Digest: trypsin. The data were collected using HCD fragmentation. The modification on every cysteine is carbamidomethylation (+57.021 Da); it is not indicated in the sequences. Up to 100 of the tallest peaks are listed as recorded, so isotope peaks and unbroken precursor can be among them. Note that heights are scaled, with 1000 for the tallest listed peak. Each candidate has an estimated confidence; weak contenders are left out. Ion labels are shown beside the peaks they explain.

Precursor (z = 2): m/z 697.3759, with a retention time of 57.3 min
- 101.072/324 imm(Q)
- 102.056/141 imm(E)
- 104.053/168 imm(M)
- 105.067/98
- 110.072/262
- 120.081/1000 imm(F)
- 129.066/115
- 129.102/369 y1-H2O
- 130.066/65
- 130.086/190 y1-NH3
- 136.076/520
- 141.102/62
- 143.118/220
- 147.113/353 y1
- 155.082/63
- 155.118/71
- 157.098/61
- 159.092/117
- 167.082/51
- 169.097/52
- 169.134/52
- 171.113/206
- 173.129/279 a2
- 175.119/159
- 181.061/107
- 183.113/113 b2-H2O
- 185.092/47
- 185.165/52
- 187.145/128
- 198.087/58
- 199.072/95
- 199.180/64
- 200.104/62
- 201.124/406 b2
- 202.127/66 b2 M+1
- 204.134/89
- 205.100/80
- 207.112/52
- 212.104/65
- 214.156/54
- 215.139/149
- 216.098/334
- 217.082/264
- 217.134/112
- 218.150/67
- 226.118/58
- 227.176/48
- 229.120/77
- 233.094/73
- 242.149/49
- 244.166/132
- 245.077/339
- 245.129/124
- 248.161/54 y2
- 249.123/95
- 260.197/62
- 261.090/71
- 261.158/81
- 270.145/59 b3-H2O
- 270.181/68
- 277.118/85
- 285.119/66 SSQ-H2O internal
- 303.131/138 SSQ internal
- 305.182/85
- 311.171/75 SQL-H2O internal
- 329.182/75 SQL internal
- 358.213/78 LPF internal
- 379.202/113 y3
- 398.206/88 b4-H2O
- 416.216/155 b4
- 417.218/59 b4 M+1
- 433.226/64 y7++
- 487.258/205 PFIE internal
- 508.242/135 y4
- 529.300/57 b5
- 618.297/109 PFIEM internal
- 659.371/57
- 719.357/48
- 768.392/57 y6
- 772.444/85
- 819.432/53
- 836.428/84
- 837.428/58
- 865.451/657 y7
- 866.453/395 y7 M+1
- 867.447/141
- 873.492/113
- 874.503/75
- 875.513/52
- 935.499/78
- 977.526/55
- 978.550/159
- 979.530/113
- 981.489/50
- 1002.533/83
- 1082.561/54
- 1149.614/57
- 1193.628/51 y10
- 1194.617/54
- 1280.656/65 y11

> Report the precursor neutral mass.
With 1.00728 as the proton mass, (m/z − 1.00728) × 2 = 1392.737 Da.

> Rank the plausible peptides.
{"ISSQLPFIEMTK": 0.99}

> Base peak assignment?
m/z: 120.081 | Ion: imm(F) | Description: the immonium ion of phenylalanine